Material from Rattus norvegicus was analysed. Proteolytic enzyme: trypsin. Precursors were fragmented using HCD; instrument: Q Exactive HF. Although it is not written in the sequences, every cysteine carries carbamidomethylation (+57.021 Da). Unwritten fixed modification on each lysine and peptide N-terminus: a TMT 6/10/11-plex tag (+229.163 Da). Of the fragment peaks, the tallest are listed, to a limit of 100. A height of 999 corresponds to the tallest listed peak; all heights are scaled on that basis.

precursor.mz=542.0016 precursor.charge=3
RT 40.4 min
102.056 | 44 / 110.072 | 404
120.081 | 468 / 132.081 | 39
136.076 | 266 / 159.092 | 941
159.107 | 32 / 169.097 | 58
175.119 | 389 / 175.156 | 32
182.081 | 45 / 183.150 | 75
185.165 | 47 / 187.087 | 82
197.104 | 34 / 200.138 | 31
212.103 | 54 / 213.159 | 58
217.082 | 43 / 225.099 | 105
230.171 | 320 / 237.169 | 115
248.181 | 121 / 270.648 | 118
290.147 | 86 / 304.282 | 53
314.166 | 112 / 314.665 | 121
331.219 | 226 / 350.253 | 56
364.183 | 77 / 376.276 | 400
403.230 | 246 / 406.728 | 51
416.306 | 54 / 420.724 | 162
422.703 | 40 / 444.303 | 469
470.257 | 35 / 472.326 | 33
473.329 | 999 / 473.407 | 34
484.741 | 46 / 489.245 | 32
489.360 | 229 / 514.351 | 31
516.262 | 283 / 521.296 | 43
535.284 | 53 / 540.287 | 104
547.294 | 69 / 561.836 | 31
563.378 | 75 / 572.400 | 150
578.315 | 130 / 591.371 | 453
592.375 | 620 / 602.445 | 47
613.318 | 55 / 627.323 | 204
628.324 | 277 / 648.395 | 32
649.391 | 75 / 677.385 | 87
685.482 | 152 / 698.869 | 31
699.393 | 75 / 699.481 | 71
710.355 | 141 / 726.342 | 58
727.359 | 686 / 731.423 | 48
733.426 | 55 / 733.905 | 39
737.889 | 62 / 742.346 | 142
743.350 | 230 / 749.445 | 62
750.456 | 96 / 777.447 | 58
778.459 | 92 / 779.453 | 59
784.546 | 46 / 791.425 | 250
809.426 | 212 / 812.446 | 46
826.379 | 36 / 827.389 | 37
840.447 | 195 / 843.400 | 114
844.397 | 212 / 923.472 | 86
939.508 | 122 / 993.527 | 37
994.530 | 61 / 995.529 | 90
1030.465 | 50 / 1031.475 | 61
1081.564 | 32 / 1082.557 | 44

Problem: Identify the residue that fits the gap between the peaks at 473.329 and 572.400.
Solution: Observed 99.071, residue mass 99.068, matched to valine (V).

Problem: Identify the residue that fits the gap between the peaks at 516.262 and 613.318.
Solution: A residue mass of 97.053, that of proline (P), matches the observed gap of 97.056.

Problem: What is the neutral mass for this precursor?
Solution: First m/z − 1.00728, then × 3: 1622.983 Da.

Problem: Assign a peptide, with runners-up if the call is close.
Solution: GNDPNIVIVPK
ID confidence: firm, 99%

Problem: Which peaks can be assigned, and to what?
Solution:
376.276: y1
473.329: y2
237.169: y2++
572.400: y3
685.482: y4
784.546: y5
516.262: b3
613.318: b4
727.359: b5
840.447: b6
939.508: b7
812.446: a6
230.171: tag ion
Likely also present: TIFWTDSHLDR, 3+, precursor 540.62. Ions: y1 175.119, y2 290.147, y3 403.230, b2 444.303, y4 540.287, b3 591.371, y5 627.323, y6 742.346, b4 777.447, y7 843.400, b6 993.527